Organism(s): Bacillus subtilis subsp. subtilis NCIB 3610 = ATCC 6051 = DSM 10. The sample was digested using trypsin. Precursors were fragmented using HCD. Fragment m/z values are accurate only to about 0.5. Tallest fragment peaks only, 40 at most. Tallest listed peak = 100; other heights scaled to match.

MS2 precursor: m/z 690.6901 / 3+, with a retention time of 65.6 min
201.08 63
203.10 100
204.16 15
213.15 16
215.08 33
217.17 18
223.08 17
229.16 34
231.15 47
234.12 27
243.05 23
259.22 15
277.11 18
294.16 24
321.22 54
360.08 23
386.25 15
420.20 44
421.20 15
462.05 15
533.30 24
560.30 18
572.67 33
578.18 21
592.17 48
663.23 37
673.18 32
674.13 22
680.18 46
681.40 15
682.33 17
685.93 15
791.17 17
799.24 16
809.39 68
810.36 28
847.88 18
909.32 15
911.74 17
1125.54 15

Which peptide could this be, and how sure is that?
MVEIKDMVDTVEFLVSSK (0.99)

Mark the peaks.
234.12 y2, 321.22 y3, 420.20 y4, 533.30 y5, 680.18 y6, 809.39 y7, 799.24 y14²⁺, 231.15 b2, 360.08 b3, 217.17 y2-NH3, 213.15 b2-H2O, 203.10 a2, 421.20 y4+i, 810.36 y7+i

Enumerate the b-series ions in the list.
b2 and b3.